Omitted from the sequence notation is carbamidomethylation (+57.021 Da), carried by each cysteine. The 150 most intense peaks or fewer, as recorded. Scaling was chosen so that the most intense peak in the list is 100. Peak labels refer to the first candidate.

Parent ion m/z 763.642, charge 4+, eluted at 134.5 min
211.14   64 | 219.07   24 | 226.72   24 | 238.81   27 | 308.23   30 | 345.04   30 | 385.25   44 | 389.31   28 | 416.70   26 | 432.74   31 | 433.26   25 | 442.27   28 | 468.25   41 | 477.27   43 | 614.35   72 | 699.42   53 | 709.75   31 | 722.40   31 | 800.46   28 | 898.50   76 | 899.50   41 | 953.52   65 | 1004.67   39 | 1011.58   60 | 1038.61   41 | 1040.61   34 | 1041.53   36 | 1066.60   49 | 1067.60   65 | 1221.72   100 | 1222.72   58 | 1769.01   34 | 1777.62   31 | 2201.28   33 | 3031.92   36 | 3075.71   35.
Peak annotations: y3+ = 385.25 | y6+ = 699.42 | y7+ = 800.46 | b10+ = 1041.53
Top hit: IYEAHVGIASPESTIASYTNFTTNVLPR
Probability correct: 0.60
Also possible: anything else (0.40)
Measured neutral mass: 3050.539 Da
Likely interfering peptide: YRLPPGPTALPLIGNLPQLEK (3+, m/z 763.11): b3+ = 433.26 | y5+ = 614.35 | y8+ = 898.50 | b9+ = 953.52 | y9+ = 1011.58 | b10+ = 1066.60 | y11+ = 1221.72

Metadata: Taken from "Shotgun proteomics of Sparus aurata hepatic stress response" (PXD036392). Derived from Sparus aurata. Sample details: material: liver; trial: overcrowding; time: 54 days. enzyme=trypsin. Spectrometer: Q Exactive.